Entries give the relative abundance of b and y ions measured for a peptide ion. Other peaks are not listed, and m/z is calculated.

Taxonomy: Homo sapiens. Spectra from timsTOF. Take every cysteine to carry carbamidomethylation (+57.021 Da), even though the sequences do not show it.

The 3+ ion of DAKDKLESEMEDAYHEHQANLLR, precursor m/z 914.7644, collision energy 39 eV
```
* 430.19	89 "b4"
* 558.29	69 "b5"
* 559.30	86 "y9++"
* 586.37	83 "y5"
* 676.35	84 "y11++"
* 714.43	31 "y6"
* 800.41	43 "b7"
* 851.48	31 "y7"
* 881.88	65 "b15++"
* 971.94	80 "y16++"
* 980.53	79 "y8"
* 1016.49	14 "b9"
* 1036.46	96 "y17++"
* 1078.96	100 "b18++"
* 1093.00	51 "y18++"
* 1214.56	38 "y20++"
* 1278.61	56 "y21++"
```

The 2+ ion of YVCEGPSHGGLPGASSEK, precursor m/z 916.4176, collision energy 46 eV
```
* 423.17	51 "b3"
* 450.22	54 "y4"
* 578.28	70 "y6"
* 675.33	95 "y7"
* 788.41	62 "y8"
* 845.44	78 "y9"
* 902.46	70 "y10"
* 930.38	48 "b8"
* 1039.52	83 "y11"
* 1157.50	100 "b11"
* 1280.62	27 "y14"
* 1311.58	85 "b13"
```

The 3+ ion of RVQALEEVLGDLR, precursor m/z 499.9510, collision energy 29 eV
```
* 455.27	32 "b4"
* 460.25	100 "y4"
* 568.36	60 "b5"
* 573.34	29 "y5"
* 672.40	71 "y6"
* 697.40	27 "b6"
* 826.44	60 "b7"
* 925.51	27 "b8"
* 930.49	80 "y8"
```

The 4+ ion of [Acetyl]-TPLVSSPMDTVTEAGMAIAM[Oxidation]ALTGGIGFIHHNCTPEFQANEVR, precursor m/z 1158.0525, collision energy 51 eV
```
* 716.37	77 "y6"
* 869.89	89 "y14++"
* 926.43	59 "y15++"
* 1028.48	89 "y17++"
* 1113.53	48 "y19++"
* 1142.04	60 "y20++"
* 1192.56	100 "y21++"
* 1350.61	9 "y11"
```

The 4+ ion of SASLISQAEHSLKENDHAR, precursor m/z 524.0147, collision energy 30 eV
```
* 246.11	43 "b3"
* 383.21	23 "y3"
* 435.21	74 "y7++"
* 498.24	35 "y4"
* 703.84	79 "y12++"
* 741.33	100 "y6"
* 811.39	51 "y14++"
* 867.93	47 "y15++"
* 869.42	54 "y7"
* 982.51	28 "y8"
* 1069.54	33 "y9"
* 1335.64	16 "y11"
```

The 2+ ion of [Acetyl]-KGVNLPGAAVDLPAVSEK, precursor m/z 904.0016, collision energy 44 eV
```
* 276.16	20 "y2"
* 363.19	100 "y3"
* 462.26	19 "y4"
* 533.29	19 "y5"
* 630.35	8 "y6"
* 743.43	72 "y7"
* 850.48	4 "b9"
* 858.46	28 "y8"
* 949.55	11 "b10"
* 957.53	13 "y9"
* 1028.56	6 "y10"
* 1064.57	29 "b11"
* 1099.60	15 "y11"
* 1156.62	7 "y12"
* 1253.67	25 "y13"
* 1274.71	8 "b13"
* 1345.75	21 "b14"
* 1480.80	24 "y15"
* 1636.89	10 "y17"
* 1660.89	7 "b17"
```

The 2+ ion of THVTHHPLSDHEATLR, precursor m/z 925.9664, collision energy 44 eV
```
* 338.18	31 "b3"
* 439.23	95 "b4"
* 576.29	100 "b5"
* 713.35	77 "b6"
* 726.39	76 "y6"
* 928.45	30 "y8"
* 1138.59	77 "y10"
* 1275.64	30 "y11"
* 1391.65	54 "b12"
```

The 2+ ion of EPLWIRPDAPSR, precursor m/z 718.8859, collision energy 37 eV
```
* 340.19	25 "b3"
* 430.24	100 "y4"
* 526.27	27 "b4"
* 545.27	36 "y5"
* 642.32	15 "y6"
* 795.45	4 "b6"
* 798.42	17 "y7"
* 892.50	18 "b7"
* 911.51	5 "y8"
* 1007.53	46 "b8"
* 1078.57	7 "b9"
* 1262.65	3 "b11"
```

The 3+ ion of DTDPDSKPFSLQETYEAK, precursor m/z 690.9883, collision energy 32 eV
```
* 217.08	100 "b2"
* 332.11	49 "b3"
* 502.22	72 "b9++"
* 510.26	20 "y4"
* 544.19	65 "b5"
* 611.30	64 "y5"
* 730.83	56 "b13++"
* 740.35	69 "y6"
* 764.39	91 "y13++"
* 821.90	86 "y14++"
* 868.40	51 "y7"
* 870.43	55 "y15++"
* 927.94	67 "y16++"
* 962.93	54 "b17++"
* 1003.44	18 "b9"
* 1203.55	56 "b11"
* 1215.59	79 "y10"
```

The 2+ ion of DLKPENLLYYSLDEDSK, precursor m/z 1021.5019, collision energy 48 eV
```
* 454.27	85 "b4"
* 583.31	100 "b5"
* 593.24	100 "y5"
* 697.35	33 "b6"
* 706.33	69 "y6"
* 793.36	72 "y7"
* 923.52	86 "b8"
* 956.42	62 "y8"
* 1119.48	60 "y9"
* 1232.57	56 "y10"
* 1685.79	37 "y14"
```

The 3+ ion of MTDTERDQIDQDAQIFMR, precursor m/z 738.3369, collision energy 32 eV
```
* 233.10	43 "b2"
* 348.12	37 "b3"
* 453.23	37 "y3"
* 504.75	52 "y8++"
* 566.31	40 "y4"
* 603.26	100 "b10++"
* 618.81	31 "y10++"
* 694.37	31 "y5"
* 760.32	57 "b13++"
* 765.41	69 "y6"
* 818.40	61 "y13++"
* 880.43	31 "y7"
* 880.89	45 "b15++"
* 882.92	69 "y14++"
* 933.44	63 "y15++"
* 977.40	30 "b8"
* 990.96	15 "y16++"
* 1008.49	31 "y8"
* 1041.48	36 "y17++"
* 1090.48	37 "b9"
* 1123.52	78 "y9"
```

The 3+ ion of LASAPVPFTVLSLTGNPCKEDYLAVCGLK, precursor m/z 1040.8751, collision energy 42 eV
```
* 185.13	63 "b2"
* 272.16	62 "b3"
* 343.20	73 "b4"
* 440.25	75 "b5"
* 539.32	59 "b6"
* 760.44	25 "y7"
* 884.49	100 "b9"
* 1096.64	29 "b11"
* 1167.57	28 "y10"
* 1291.65	54 "y23++"
* 1389.71	63 "y25++"
* 1504.27	60 "y28++"
```

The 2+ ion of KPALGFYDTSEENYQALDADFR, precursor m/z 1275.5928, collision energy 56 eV
```
* 322.19	100 "y2"
* 508.25	85 "y4"
* 623.28	68 "y5"
* 892.46	74 "b8"
* 1209.58	78 "b11"
```